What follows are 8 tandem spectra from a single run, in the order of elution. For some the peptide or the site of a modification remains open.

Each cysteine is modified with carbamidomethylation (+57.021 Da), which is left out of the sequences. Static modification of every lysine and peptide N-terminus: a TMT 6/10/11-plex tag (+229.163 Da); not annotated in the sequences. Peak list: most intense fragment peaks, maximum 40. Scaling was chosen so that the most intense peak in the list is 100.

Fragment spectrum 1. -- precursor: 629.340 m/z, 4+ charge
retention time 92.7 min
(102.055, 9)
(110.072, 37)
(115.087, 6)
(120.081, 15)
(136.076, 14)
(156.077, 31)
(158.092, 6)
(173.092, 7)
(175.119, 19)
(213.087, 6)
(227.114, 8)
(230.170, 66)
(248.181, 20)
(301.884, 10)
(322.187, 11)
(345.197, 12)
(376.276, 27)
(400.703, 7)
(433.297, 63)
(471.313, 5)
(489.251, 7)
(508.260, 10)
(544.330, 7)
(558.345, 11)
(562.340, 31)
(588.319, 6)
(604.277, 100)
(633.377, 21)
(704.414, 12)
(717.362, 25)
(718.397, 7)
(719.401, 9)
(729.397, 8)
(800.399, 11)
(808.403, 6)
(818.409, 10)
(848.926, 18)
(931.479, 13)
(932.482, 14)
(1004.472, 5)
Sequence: DGSDITAN(deam)DKYGLAAEGK as its M+1 isotope
Probability correct: 90%
Modifications: deamidation on N8 | Calculated monoisotopic mass: 2512.3265 Da | Share of listed intensity explained: 64% | Protein match: Myosin-binding protein C, cardiac-type (Mybpc3, O70468) | Species: Mus musculus | Order not shown by the fragments: G2-S3, A7-N8, D9-G12
Assignments:
(102.055, 9) imm E
(110.072, 37) unassigned
(115.087, 6) unassigned
(120.081, 15) unassigned
(136.076, 14) imm Y
(156.077, 31) unassigned
(158.092, 6) unassigned
(173.092, 7) int(TA)
(175.119, 19) unassigned
(213.087, 6) unassigned
(227.114, 8) unassigned
(230.170, 66) whole tag
(248.181, 20) unassigned
(301.884, 10) unassigned
(322.187, 11) unassigned
(345.197, 12) b1
(376.276, 27) y1
(400.703, 7) unassigned
(433.297, 63) y2
(471.313, 5) unassigned
(489.251, 7) b3
(508.260, 10) unassigned
(544.330, 7) y3-H2O
(558.345, 11) unassigned
(562.340, 31) y3
(588.319, 6) int(N(deam)DK)
(604.277, 100) b4
(633.377, 21) y4
(704.414, 12) y5
(717.362, 25) b5
(718.397, 7) unassigned
(719.401, 9) unassigned
(729.397, 8) unassigned
(800.399, 11) b6-H2O
(808.403, 6) unassigned
(818.409, 10) b6
(848.926, 18) b12(2+)
(931.479, 13) unassigned
(932.482, 14) unassigned
(1004.472, 5) b8

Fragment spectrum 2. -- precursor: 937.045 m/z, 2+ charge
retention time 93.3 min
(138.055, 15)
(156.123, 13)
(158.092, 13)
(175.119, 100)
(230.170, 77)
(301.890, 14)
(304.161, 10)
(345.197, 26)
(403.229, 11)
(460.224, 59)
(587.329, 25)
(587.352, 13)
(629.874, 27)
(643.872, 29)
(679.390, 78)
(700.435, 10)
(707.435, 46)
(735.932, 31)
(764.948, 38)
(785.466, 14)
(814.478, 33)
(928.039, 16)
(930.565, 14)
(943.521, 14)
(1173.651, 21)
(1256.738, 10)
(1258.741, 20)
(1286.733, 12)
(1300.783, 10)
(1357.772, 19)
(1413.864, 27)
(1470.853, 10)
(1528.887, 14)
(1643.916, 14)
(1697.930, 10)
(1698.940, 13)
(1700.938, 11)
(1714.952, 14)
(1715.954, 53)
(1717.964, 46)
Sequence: DDLKENIAIVER
Probability correct: 99%
Modifications: only the fixed ones | Calculated monoisotopic mass: 1872.0722 Da | Share of listed intensity explained: 77% | Order not shown by the fragments: none
Assignments:
(138.055, 15) unassigned
(156.123, 13) unassigned
(158.092, 13) y1-NH3
(175.119, 100) y1
(230.170, 77) whole tag
(301.890, 14) unassigned
(304.161, 10) y2
(345.197, 26) b1
(403.229, 11) y3
(460.224, 59) b2
(587.329, 25) b6(2+)
(587.352, 13) y5
(629.874, 27) unassigned
(643.872, 29) b7(2+)
(679.390, 78) b8(2+)
(700.435, 10) y6
(707.435, 46) y10(2+)
(735.932, 31) b9(2+)
(764.948, 38) y11(2+)
(785.466, 14) b10(2+)
(814.478, 33) y7
(928.039, 16) prec-H2O(2+)
(930.565, 14) b4
(943.521, 14) y8
(1173.651, 21) b6
(1256.738, 10) unassigned
(1258.741, 20) a7
(1286.733, 12) b7
(1300.783, 10) y9
(1357.772, 19) b8
(1413.864, 27) y10
(1470.853, 10) b9
(1528.887, 14) y11
(1643.916, 14) unassigned
(1697.930, 10) unassigned
(1698.940, 13) unassigned
(1700.938, 11) unassigned
(1714.952, 14) unassigned
(1715.954, 53) unassigned
(1717.964, 46) unassigned

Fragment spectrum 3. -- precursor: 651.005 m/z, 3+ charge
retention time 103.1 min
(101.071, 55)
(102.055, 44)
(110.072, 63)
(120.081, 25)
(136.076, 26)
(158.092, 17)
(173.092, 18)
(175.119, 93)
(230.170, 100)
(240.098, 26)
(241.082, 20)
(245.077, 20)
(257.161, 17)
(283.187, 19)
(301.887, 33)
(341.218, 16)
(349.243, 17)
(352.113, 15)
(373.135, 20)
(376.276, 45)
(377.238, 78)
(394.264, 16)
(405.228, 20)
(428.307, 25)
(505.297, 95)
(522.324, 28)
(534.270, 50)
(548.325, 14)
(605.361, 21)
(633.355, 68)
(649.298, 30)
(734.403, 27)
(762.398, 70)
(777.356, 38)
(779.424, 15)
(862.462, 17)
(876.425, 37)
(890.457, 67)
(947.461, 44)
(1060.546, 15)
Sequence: FQQEQLAVQDEMVR as its M+1 isotope
Probability correct: 99%
Modifications: only the fixed ones | Calculated monoisotopic mass: 1948.9880 Da | Share of listed intensity explained: 74% | Protein match: MICOS complex subunit Mic25 (Chchd6, Q91VN4) | Species: Mus musculus | Order not shown by the fragments: M12-V13
Assignments:
(101.071, 55) imm Q
(102.055, 44) imm E
(110.072, 63) unassigned
(120.081, 25) imm F
(136.076, 26) unassigned
(158.092, 17) y1-NH3
(173.092, 18) unassigned
(175.119, 93) y1
(230.170, 100) whole tag
(240.098, 26) unassigned
(241.082, 20) unassigned
(245.077, 20) int(DE)
(257.161, 17) y2-NH3
(283.187, 19) unassigned
(301.887, 33) unassigned
(341.218, 16) unassigned
(349.243, 17) a1
(352.113, 15) unassigned
(373.135, 20) int(QDE)
(376.276, 45) unassigned
(377.238, 78) b1
(394.264, 16) unassigned
(405.228, 20) y3
(428.307, 25) unassigned
(505.297, 95) b2
(522.324, 28) unassigned
(534.270, 50) y4
(548.325, 14) unassigned
(605.361, 21) a3
(633.355, 68) b3
(649.298, 30) y5
(734.403, 27) a4
(762.398, 70) b4
(777.356, 38) y6
(779.424, 15) unassigned
(862.462, 17) a5
(876.425, 37) y7
(890.457, 67) b5
(947.461, 44) y8
(1060.546, 15) y9

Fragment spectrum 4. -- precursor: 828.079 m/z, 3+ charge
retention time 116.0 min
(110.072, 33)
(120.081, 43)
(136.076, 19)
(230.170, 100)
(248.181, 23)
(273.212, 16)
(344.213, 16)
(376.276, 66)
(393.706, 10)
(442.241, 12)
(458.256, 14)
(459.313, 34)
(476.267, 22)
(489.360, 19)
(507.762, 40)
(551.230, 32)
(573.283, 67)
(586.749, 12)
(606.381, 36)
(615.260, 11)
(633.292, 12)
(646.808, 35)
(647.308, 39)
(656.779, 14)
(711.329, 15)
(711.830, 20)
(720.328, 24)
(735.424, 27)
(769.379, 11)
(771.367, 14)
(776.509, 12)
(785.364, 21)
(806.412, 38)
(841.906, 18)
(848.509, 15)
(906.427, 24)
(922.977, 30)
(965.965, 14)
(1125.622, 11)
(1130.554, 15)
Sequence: NNDGRIDYDEFLEFM(ox)K as its M+2 isotope
Probability correct: 99%
Modifications: oxidation on M15 | Calculated monoisotopic mass: 2479.2095 Da | Share of listed intensity explained: 60% | Protein match: Troponin C, slow skeletal and cardiac muscles (Tnnc1, P19123) | Species: Mus musculus | Order not shown by the fragments: G4-R5, I6-D7, Y8-D9, F11-M15
Assignments:
(110.072, 33) unassigned
(120.081, 43) imm F
(136.076, 19) imm Y
(230.170, 100) whole tag
(248.181, 23) unassigned
(273.212, 16) unassigned
(344.213, 16) b1
(376.276, 66) y1
(393.706, 10) b5(2+)
(442.241, 12) int(DGRI)
(458.256, 14) b2
(459.313, 34) y2-CH4SO
(476.267, 22) unassigned
(489.360, 19) unassigned
(507.762, 40) b7(2+)
(551.230, 32) unassigned
(573.283, 67) b3
(586.749, 12) unassigned
(606.381, 36) y3-CH4SO
(615.260, 11) unassigned
(633.292, 12) unassigned
(646.808, 35) b9(2+)
(647.308, 39) b9(2+)+i
(656.779, 14) unassigned
(711.329, 15) b10(2+)
(711.830, 20) b10(2+)+i
(720.328, 24) unassigned
(735.424, 27) y4-CH4SO
(769.379, 11) b5-NH3
(771.367, 14) unassigned
(776.509, 12) unassigned
(785.364, 21) unassigned
(806.412, 38) unassigned
(841.906, 18) unassigned
(848.509, 15) y5-CH4SO
(906.427, 24) unassigned
(922.977, 30) unassigned
(965.965, 14) unassigned
(1125.622, 11) unassigned
(1130.554, 15) unassigned

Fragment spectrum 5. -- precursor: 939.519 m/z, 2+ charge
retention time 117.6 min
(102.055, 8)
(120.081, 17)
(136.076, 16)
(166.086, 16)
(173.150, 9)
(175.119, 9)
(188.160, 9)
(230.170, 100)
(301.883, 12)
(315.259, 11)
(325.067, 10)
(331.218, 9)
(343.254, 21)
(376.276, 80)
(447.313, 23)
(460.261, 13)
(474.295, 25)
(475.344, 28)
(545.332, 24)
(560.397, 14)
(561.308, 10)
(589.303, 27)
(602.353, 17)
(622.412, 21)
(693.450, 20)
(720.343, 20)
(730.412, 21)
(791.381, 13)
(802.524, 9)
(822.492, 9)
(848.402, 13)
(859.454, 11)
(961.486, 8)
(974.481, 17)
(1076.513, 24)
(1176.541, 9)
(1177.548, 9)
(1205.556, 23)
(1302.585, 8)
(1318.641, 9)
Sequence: TEEMAGLDEIIAK
Probability correct: 99%
Modifications: only the fixed ones | Calculated monoisotopic mass: 1877.0222 Da | Share of listed intensity explained: 54% | Protein match: Myosin-6 (Myh6, Q02566) | Species: Mus musculus | Order not shown by the fragments: none
Assignments:
(102.055, 8) imm E
(120.081, 17) unassigned
(136.076, 16) unassigned
(166.086, 16) unassigned
(173.150, 9) unassigned
(175.119, 9) unassigned
(188.160, 9) unassigned
(230.170, 100) whole tag
(301.883, 12) unassigned
(315.259, 11) unassigned
(325.067, 10) unassigned
(331.218, 9) b1
(343.254, 21) unassigned
(376.276, 80) y1
(447.313, 23) y2
(460.261, 13) b2
(474.295, 25) unassigned
(475.344, 28) unassigned
(545.332, 24) unassigned
(560.397, 14) y3
(561.308, 10) a3
(589.303, 27) b3
(602.353, 17) unassigned
(622.412, 21) unassigned
(693.450, 20) unassigned
(720.343, 20) b4
(730.412, 21) unassigned
(791.381, 13) b5
(802.524, 9) y5
(822.492, 9) unassigned
(848.402, 13) b6
(859.454, 11) unassigned
(961.486, 8) b7
(974.481, 17) unassigned
(1076.513, 24) b8
(1176.541, 9) unassigned
(1177.548, 9) unassigned
(1205.556, 23) b9
(1302.585, 8) unassigned
(1318.641, 9) b10

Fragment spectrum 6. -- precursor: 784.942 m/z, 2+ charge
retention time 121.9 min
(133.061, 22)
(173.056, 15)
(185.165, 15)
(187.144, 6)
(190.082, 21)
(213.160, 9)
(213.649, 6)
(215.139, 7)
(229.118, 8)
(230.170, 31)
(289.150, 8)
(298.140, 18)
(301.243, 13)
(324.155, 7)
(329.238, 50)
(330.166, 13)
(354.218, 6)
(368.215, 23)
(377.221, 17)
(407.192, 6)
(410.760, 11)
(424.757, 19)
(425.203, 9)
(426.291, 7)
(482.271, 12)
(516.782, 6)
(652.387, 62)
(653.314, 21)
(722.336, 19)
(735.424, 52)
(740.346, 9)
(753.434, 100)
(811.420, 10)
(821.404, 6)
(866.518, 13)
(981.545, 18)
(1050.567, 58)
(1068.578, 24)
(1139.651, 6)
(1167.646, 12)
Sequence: VPPETIDSVIVGN
Probability correct: 99%
Modifications: only the fixed ones | Calculated monoisotopic mass: 1567.8660 Da | Share of listed intensity explained: 78% | Protein match: 3-ketoacyl-CoA thiolase, mitochondrial (Acaa2, Q8BWT1) | Species: Mus musculus | Order not shown by the fragments: P3-E4
Assignments:
(133.061, 22) y1
(173.056, 15) y2-NH3
(185.165, 15) int(VI-CO)
(187.144, 6) int(TI-CO)
(190.082, 21) y2
(213.160, 9) int(VI)
(213.649, 6) unassigned
(215.139, 7) int(TI)
(229.118, 8) int(ID)
(230.170, 31) whole tag
(289.150, 8) y3
(298.140, 18) unassigned
(301.243, 13) a1
(324.155, 7) int(PPE)
(329.238, 50) b1
(330.166, 13) int(TID)
(354.218, 6) unassigned
(368.215, 23) unassigned
(377.221, 17) unassigned
(407.192, 6) unassigned
(410.760, 11) unassigned
(424.757, 19) unassigned
(425.203, 9) int(PPET)
(426.291, 7) b2
(482.271, 12) unassigned
(516.782, 6) unassigned
(652.387, 62) b4
(653.314, 21) int(PPETID)
(722.336, 19) unassigned
(735.424, 52) b5-H2O
(740.346, 9) unassigned
(753.434, 100) b5
(811.420, 10) unassigned
(821.404, 6) unassigned
(866.518, 13) b6
(981.545, 18) b7
(1050.567, 58) b8-H2O
(1068.578, 24) b8
(1139.651, 6) a9
(1167.646, 12) b9

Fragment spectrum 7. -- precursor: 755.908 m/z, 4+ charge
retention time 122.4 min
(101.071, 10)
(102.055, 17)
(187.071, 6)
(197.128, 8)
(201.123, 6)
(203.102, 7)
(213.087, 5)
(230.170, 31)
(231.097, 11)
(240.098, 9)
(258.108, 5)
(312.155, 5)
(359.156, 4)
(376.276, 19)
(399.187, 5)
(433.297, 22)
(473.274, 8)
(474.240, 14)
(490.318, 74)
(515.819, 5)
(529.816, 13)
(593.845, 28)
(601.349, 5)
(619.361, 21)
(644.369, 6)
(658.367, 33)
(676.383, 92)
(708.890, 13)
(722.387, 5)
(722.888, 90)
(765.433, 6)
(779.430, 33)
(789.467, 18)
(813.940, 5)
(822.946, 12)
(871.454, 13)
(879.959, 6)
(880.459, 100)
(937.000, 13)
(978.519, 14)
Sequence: EN(deam)KNLQEEISDLTEQLGEGGK as its M+1 isotope
Probability correct: 85%
Modifications: deamidation on N2 | Calculated monoisotopic mass: 3018.5966 Da | Share of listed intensity explained: 93% | Protein match: Myosin-6 (Myh6, Q02566) | Species: Mus musculus | Order not shown by the fragments: E1-N2, K3-N4, T13-Q15
Assignments:
(101.071, 10) imm Q
(102.055, 17) imm E
(187.071, 6) int(GE)
(197.128, 8) unassigned
(201.123, 6) int(IS)
(203.102, 7) int(TE-CO)
(213.087, 5) int(TE-H2O)
(230.170, 31) whole tag
(231.097, 11) int(TE)
(240.098, 9) int(QE-H2O)
(258.108, 5) int(QE)
(312.155, 5) unassigned
(359.156, 4) int(TEQ)
(376.276, 19) y1
(399.187, 5) unassigned
(433.297, 22) y2
(473.274, 8) b4(2+)
(474.240, 14) b2
(490.318, 74) y3
(515.819, 5) unassigned
(529.816, 13) b5(2+)
(593.845, 28) b6(2+)
(601.349, 5) y4-H2O
(619.361, 21) y4
(644.369, 6) unassigned
(658.367, 33) b7(2+)
(676.383, 92) y5
(708.890, 13) unassigned
(722.387, 5) unassigned
(722.888, 90) b8(2+)
(765.433, 6) unassigned
(779.430, 33) b9(2+)
(789.467, 18) y6
(813.940, 5) b10-H2O(2+)
(822.946, 12) b10(2+)
(871.454, 13) b11-H2O(2+)
(879.959, 6) unassigned
(880.459, 100) b11(2+)
(937.000, 13) b12(2+)
(978.519, 14) b13-H2O(2+)

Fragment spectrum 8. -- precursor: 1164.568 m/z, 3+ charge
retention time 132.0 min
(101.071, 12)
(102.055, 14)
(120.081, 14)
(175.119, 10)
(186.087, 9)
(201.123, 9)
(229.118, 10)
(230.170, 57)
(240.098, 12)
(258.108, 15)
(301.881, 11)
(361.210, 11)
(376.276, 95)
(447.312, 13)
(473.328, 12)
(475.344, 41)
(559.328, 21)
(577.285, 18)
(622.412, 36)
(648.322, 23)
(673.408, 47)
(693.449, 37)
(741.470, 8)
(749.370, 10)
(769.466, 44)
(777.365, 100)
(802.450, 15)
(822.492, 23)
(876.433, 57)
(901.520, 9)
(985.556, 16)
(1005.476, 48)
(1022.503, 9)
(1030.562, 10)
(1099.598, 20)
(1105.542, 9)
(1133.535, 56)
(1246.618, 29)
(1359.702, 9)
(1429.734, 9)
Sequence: MSEAEVEQLLSGQEDAN(deam)GCINYEAFVK as its M+1 isotope
Probability correct: 80%
Assignments:
(101.071, 12) imm Q
(102.055, 14) imm E
(120.081, 14) imm F
(175.119, 10) unassigned
(186.087, 9) int(GQ)
(201.123, 9) int(LS)
(229.118, 10) int(EV)
(230.170, 57) whole tag
(240.098, 12) int(EQ-H2O)
(258.108, 15) int(EQ)
(301.881, 11) unassigned
(361.210, 11) b1
(376.276, 95) y1
(447.312, 13) unassigned
(473.328, 12) unassigned
(475.344, 41) y2
(559.328, 21) unassigned
(577.285, 18) b3
(622.412, 36) y3
(648.322, 23) b4
(673.408, 47) unassigned
(693.449, 37) y4
(741.470, 8) unassigned
(749.370, 10) a5
(769.466, 44) unassigned
(777.365, 100) b5
(802.450, 15) unassigned
(822.492, 23) y5
(876.433, 57) b6
(901.520, 9) unassigned
(985.556, 16) y6
(1005.476, 48) b7
(1022.503, 9) unassigned
(1030.562, 10) unassigned
(1099.598, 20) y7
(1105.542, 9) a8
(1133.535, 56) b8
(1246.618, 29) b9
(1359.702, 9) b10
(1429.734, 9) y10

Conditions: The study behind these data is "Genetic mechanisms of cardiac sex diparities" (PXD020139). The specimen is from Mus musculus. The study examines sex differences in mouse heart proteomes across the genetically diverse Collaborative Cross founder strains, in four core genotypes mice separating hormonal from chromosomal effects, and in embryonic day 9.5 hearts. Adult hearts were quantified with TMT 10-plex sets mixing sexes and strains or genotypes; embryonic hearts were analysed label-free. The sample: material: heart; mixed conditions: sexes and strains or genotypes in one TMT set; fraction: 3. Enzyme: trypsin. MS/MS on Q Exactive HF, fragmentation by HCD.